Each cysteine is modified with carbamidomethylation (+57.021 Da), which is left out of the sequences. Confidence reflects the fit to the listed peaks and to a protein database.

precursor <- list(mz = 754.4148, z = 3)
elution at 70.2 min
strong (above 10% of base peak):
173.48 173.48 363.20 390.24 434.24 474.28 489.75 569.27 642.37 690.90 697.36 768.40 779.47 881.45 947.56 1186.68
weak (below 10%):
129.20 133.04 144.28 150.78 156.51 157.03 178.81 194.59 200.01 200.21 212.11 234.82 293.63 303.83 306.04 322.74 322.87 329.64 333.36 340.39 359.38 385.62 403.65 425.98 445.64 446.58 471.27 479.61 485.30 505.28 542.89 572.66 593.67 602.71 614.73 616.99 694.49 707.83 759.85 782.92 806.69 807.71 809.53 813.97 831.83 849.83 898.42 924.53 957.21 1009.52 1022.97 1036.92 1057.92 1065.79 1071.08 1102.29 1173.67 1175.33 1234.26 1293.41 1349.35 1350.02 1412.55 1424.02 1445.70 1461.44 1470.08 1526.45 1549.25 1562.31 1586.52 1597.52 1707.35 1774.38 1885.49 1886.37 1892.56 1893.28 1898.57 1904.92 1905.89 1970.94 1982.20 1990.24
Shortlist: {"[+42.0106]-AAKPGSAGGAAPPPAAPAPPPVLEK": 0.55}
Fragment matches: y14(2+) = 690.90; b11 = 881.45; y9 = 947.56; y7 = 779.47; y13(2+) = 642.37; internal PPPAA = 434.24; y12 = 1186.68; b17-H2O(2+) = 697.36; y9(2+) = 474.28; y7(2+) = 390.24; b12(2+) = 489.75; internal APPP = 363.20; internal PPAAPA = 505.28

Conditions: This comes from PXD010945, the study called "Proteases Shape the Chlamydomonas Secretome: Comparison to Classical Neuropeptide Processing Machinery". Sample from Chlamydomonas reinhardtii. Recorded for this sample: material: soluble secretome of mating gametes; extract: SDS-PAGE gel slice, tryptic digest. The digestion used trypsin. The mass spectrometer used was Orbitrap Fusion, with HCD as the fragmentation method.